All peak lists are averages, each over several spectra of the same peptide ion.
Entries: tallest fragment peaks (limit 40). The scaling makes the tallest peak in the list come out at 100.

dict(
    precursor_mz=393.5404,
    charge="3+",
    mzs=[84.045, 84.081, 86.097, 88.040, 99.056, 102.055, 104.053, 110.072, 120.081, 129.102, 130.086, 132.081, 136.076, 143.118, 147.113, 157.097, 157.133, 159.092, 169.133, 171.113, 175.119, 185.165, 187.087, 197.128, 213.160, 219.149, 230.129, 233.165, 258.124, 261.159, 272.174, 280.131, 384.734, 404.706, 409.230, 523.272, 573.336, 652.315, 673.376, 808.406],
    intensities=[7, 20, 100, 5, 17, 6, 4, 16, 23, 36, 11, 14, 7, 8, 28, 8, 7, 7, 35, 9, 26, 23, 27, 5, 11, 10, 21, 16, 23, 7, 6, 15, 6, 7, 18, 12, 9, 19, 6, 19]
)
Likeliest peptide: AWIGVENPHR
How sure: 99%
Modifications: none
Formula: C53H79N17O14
Explained intensity: 53%
Bond coverage: 6 of 9
Ion assignments: y1 175.119; y3 409.230; y4 523.272; y5 652.315; y7 808.406; y7^2 404.706; b2 258.124; a2 230.129; int. GV-CO 129.102; int. IG-CO 143.118; int. GV 157.097; int. IG 171.113; E-H2O immonium 84.045; L/I immonium 86.097; E immonium 102.055; H immonium 110.072; W immonium 159.092

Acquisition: The biological material was derived from Escherichia coli. Peptides were fragmented with HCD.